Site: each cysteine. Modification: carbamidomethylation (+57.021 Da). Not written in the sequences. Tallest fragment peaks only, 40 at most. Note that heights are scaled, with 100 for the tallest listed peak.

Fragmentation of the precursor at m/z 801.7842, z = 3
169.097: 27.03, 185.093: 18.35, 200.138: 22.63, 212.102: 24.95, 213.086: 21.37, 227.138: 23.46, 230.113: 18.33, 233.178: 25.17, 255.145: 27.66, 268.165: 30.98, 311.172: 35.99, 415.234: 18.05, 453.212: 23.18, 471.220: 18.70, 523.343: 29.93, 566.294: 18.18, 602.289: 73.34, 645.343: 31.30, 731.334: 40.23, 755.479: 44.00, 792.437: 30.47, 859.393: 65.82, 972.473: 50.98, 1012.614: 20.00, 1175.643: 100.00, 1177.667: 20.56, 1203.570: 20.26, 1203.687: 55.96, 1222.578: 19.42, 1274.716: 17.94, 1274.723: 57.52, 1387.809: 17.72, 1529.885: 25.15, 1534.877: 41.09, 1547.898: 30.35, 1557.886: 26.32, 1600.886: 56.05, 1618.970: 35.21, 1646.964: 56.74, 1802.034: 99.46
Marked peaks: [(255.145, "y2"), (1203.687, "y11"), (1274.723, "y12"), (1387.809, "y13"), (1534.877, "y14"), (1802.034, "y17"), (471.220, "b5-H2O"), (268.165, "internal-PAV"), (415.234, "internal-PAVF")]
Best match: SAQTTLPAVFLAPIRPDVVATVH - probable
PTMs: none | Molecular formula: C110H179N29O31 | Calculated monoisotopic mass: 2402.3322 Da | Precursor mass error: -0.6 ppm | Cleavages seen: 6 of 22 | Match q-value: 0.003 | Protein: Large ribosomal subunit protein uL4 C-terminal domain-containing protein (LOC112275957, A9RI50) | Location: 21-43 | Termini: one end was not made by the enzyme

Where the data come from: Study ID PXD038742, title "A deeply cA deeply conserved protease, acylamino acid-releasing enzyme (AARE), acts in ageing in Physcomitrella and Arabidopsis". Protonema extracts; anti-GFP (GFP-Trap) immunoprecipitation of Citrine-tagged AARE; SDS-PAGE band excision or on-bead trypsin digestion, C18 StageTips; nanoLC-MS/MS on Orbitrap Q Exactive Plus; Mascot and MaxQuant label-free quantification. Conditions of this sample: organism: Physcomitrella patens. Digestion protease: trypsin.